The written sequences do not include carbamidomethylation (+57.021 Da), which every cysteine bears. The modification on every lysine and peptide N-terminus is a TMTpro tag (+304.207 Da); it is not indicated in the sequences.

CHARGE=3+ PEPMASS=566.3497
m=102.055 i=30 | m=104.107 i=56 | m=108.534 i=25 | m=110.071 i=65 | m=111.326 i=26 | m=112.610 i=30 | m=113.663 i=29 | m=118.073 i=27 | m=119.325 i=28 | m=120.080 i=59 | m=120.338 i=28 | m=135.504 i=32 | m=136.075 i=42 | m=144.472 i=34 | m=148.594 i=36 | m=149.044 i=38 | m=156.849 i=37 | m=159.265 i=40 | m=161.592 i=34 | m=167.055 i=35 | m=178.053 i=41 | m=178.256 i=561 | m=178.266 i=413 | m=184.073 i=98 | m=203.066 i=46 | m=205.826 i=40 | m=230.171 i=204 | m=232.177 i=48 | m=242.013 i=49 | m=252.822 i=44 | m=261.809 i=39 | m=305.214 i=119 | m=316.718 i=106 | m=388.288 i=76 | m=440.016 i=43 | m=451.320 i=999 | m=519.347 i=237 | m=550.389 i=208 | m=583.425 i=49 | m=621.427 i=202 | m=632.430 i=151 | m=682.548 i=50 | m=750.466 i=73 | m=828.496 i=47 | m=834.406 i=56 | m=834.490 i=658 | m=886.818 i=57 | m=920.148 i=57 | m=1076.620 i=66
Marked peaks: 102.055 -> imm. E; 203.066 -> SD internal; 305.214 -> whole tag; 451.320 -> y(1); 519.347 -> b(2); 550.389 -> y(2); 621.427 -> y(3); 632.430 -> b(3); 750.466 -> y(4); 834.490 -> b(5); 1076.620 -> b(7)
Putative IDs:
- TLISDIEAVK (99%)
Mods: only the fixed ones; Backbone bonds with an ion: 7 of 9; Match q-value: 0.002; Protein: Tetraspanin-14 (Tspan14, Q8QZY6); Taxon: Mus musculus; Measured neutral mass: 1696.027 Da; Order not fixed by the main ion series: T1-L2, S4-D5

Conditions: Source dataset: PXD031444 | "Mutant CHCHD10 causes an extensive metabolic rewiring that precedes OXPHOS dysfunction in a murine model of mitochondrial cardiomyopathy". Sample: Mus musculus. The sample: material: heart. The digest was prepared with trypsin. Recorded with HCD fragmentation (instrument: Orbitrap Fusion Lumos).